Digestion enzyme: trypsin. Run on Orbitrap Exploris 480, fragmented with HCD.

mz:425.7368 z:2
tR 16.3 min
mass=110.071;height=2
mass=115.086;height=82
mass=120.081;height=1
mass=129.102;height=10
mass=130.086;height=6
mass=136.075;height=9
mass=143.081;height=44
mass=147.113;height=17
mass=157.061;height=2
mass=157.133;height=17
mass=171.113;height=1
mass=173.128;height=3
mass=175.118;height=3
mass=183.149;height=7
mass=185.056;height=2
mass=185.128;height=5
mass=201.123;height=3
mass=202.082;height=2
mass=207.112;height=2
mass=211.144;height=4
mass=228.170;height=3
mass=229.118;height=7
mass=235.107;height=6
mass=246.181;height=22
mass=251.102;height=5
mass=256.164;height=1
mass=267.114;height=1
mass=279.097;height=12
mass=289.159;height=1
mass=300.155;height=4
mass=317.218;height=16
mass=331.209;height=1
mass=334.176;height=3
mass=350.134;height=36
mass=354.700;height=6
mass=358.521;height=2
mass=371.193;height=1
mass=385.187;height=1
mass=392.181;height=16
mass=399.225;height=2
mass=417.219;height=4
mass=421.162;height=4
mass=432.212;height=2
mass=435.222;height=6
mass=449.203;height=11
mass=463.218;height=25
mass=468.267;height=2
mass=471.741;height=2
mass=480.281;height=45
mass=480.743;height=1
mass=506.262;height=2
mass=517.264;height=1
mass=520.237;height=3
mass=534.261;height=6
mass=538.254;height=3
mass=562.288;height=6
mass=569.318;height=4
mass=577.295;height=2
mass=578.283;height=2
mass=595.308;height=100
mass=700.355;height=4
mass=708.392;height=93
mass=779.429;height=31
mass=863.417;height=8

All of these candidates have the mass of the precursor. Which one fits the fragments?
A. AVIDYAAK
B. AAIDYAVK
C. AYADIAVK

Answer: B
Looking at matched b and y ions, we get 5 for A, 12 for B and 6 for C.

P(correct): 99%
Assignments:
y_1: 147.113
y_2: 246.181
y_3: 317.218
y_4: 480.281
y_5: 595.308
y_6: 708.392
y_6^2: 354.700
y_7: 779.429
b_2: 143.081
b_3: 256.164
b_4: 371.193
b_5: 534.261
y_1-H2O: 129.102
y_1-NH3: 130.086
y_5-H2O: 577.295
y_5-NH3: 578.283
a_2: 115.086
a_3: 228.170
a_5: 506.262
p-NH3^2: 417.219
int. AI-CO: 157.133
int. AV: 171.113
int. AI: 185.128
int. ID-CO: 201.123
int. YA-CO: 207.112
int. ID: 229.118
int. YA: 235.107
int. DY-CO: 251.102
int. DY: 279.097
int. AID: 300.155
int. YAV: 334.176
int. DYA: 350.134
int. IDY: 392.181
int. DYAV: 449.203
int. AIDY: 463.218
imm Y: 136.075
Another precursor seems to contribute: SNPIYMTHGVR/3 at m/z 425.55, with y_1 175.118, b_2 202.082, y_3 331.209, y_4 468.267, y_5 569.318, y_6 700.355, y_7 863.417